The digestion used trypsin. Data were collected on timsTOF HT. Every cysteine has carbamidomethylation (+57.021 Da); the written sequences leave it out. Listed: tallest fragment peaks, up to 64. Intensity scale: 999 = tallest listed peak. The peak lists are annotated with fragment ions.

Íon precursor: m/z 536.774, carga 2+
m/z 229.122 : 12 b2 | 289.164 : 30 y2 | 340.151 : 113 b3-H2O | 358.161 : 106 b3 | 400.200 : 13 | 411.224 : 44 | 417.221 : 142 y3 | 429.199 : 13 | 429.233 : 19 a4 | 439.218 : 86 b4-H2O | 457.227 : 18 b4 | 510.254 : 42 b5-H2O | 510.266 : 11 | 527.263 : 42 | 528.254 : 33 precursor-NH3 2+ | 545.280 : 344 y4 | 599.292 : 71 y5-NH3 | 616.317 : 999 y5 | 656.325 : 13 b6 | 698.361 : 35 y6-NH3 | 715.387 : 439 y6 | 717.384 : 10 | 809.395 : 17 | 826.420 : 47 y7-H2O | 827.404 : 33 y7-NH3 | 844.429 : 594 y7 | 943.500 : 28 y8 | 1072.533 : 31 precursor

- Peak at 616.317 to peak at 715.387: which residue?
  Delta = 99.070; match: valine (V) (residue mass 99.068).

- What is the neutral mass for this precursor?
  Take the m/z, subtract 1.00728, multiply what remains by 2, and you get 1071.533 Da.

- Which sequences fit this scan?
  EVEVAQQNR (confident)

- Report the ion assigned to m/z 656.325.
  m/z 656.325 is identified as b6, representing the first 6 residues (EVEVAQ), charge 1+.

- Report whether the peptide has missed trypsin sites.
  No site was missed.

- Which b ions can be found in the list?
  b2, b3, b4 and b6.